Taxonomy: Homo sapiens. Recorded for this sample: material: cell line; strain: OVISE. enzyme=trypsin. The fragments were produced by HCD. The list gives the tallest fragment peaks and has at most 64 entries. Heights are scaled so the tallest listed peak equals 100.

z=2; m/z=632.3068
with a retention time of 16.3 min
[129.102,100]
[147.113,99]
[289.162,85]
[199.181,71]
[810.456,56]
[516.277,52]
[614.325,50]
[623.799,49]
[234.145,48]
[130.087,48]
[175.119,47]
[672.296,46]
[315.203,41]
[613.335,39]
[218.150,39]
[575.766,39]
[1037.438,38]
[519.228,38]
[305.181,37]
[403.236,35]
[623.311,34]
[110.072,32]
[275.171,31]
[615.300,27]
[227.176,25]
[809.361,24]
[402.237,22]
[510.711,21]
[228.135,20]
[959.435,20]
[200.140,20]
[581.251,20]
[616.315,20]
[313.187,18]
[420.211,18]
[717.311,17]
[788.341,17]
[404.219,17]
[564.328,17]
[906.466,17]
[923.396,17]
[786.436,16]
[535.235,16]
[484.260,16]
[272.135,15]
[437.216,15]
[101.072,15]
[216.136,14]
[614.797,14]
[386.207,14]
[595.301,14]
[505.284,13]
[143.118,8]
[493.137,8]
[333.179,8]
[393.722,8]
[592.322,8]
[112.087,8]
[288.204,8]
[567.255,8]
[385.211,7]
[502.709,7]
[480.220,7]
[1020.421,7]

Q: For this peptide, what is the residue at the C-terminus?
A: Lysine, i.e. K.

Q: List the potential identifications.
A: LLNNHHDDASK [very high]

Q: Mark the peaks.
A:
y1 147.113
y2 234.145
y3 305.181
y4 420.211
y5 535.235
y6 672.296
y7 809.361
y8 923.396
y9 1037.438
y9^2 519.228
y10^2 575.766
b2 227.176
b5 592.322
b8 959.435
b8^2 480.220
y1-H2O 129.102
y1-NH3 130.087
y2-H2O 216.136
y9-NH3 1020.421
y9-NH3^2 510.711
y10-NH3^2 567.255
a2 199.181
a5 564.328
precursor-NH3^2 623.799
internal LN-CO 200.140
internal LN 228.135
imm(H) 110.072

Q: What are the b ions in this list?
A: b2, b5 and b8.

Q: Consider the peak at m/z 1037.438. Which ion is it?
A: The peak at m/z 1037.438 comes from y9, that is, the last 9 residues (NNHHDDASK), charge 1+.

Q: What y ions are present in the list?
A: y1, y2, y3, y4, y5, y6, y7, y8, y9 and y10.

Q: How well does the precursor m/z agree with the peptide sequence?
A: Compared with the calculated m/z (632.3075), the error amounts to -1.0 ppm.